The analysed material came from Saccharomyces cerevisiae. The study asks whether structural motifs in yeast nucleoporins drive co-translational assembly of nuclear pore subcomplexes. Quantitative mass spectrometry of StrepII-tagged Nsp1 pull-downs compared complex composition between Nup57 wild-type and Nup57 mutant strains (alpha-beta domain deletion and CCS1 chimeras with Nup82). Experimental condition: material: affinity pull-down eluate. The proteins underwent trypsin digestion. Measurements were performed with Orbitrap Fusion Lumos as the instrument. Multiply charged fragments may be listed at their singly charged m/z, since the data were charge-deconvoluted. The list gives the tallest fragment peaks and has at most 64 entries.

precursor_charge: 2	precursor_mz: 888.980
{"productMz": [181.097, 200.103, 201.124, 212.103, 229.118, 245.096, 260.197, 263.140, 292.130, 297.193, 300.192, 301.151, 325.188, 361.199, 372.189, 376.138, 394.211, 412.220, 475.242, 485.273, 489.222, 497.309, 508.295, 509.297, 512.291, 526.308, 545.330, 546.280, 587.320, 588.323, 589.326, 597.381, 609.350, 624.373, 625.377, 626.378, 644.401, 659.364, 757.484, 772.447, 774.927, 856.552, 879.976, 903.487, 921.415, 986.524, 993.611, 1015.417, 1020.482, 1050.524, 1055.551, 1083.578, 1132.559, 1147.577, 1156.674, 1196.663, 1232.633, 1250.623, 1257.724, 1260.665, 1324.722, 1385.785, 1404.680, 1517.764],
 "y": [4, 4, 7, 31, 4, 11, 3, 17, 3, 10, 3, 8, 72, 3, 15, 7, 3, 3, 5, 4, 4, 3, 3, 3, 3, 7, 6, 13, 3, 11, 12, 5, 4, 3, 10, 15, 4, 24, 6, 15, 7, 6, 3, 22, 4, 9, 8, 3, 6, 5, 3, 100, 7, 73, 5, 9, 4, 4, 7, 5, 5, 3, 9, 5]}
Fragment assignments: y2 at 260.197, y5 at 545.330, y6 at 644.401, y7 at 757.484, y8 at 856.552, y9 at 993.611, y9^2+ at 497.309, y10 at 1156.674, y11 at 1257.724, y12 at 1385.785, y13^2+ at 774.927, b2 at 229.118, b7 at 921.415, b8 at 1020.482, b10 at 1232.633, b12 at 1404.680, b13 at 1517.764, a2 at 201.124, p-H2O^2+ at 879.976
Rank 1: DLYQTYHVLVGDLIK (secure)
Molecular formula: C83H129N19O24 | Theoretical neutral mass: 1775.9458 Da | Explained intensity: 15% | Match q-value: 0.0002 | Species: Saccharomyces cerevisiae | Precursor neutral mass: 1775.945 Da | Residues whose order the peaks leave open: D1-L2, G11-D12, I14-K15